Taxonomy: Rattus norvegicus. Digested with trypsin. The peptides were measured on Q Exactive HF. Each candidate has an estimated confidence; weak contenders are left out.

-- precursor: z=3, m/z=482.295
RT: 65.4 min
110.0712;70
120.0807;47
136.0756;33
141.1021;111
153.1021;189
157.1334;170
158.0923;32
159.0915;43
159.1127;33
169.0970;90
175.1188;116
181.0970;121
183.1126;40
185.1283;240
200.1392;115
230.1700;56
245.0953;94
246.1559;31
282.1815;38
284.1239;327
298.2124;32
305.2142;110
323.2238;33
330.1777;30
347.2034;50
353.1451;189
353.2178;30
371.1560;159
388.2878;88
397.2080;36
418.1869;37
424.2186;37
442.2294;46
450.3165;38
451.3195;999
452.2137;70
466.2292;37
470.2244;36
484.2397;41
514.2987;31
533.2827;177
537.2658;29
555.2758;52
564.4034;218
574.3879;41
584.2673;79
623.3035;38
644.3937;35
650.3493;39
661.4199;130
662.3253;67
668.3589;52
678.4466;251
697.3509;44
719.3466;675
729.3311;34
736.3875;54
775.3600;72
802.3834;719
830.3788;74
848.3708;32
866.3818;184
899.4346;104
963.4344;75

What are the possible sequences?
LALPADSVNIK[+304.2071]
Est. probability: 99%

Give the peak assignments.
y(1) (451.3195) | int. PAD (284.1239) | y(3) (678.4466) | b(2) (185.1283) | y(2) (564.4034) | a(2) (157.1334) | int. PADS (371.1560) | y(3)-NH3 (661.4199) | tag ion (305.2142) | int. PADSVN (584.2673) | b(7) (668.3589) | b(7)-H2O (650.3493) | int. ALP (282.1815) | int. LPAD (397.2080) | int. PADSV (470.2244) | b(3) (298.2124) | int. ALPA (353.2178)

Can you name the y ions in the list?
y1, y2 and y3.